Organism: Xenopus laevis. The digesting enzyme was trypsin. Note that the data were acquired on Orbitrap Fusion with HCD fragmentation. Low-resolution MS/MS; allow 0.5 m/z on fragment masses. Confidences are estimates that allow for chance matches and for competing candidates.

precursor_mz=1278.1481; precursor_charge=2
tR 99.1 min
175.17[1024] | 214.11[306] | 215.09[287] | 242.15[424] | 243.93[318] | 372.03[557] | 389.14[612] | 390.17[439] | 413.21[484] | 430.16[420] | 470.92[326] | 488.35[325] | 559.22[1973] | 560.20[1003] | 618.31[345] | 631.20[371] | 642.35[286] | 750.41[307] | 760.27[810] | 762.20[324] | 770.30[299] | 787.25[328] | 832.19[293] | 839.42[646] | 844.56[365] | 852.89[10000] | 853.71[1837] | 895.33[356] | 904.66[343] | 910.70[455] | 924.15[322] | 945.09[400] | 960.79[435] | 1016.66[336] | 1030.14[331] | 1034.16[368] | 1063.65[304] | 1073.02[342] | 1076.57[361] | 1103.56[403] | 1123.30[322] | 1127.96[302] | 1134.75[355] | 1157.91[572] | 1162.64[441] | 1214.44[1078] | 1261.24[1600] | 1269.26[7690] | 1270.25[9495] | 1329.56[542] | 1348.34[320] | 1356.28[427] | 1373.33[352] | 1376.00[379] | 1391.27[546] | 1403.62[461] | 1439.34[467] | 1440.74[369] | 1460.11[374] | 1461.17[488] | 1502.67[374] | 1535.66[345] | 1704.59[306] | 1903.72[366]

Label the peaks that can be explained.
y1: 175.17
y3: 430.16
y4: 559.22
y6: 787.25
y13²⁺: 760.27
y15²⁺: 852.89
y21²⁺: 1214.44
b2: 242.15
b3: 389.14
b4: 488.35
y3-NH3: 413.21
y6-NH3: 770.30
y17-NH3: 1903.72
b3-NH3: 372.03
b5-NH3: 618.31
a2: 214.11
parent-H2O²⁺: 1269.26

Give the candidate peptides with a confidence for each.
#1 QLFVFTDGEVGNTNFVIDEVRR (almost certain, 99%)

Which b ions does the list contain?
b2, b3 and b4.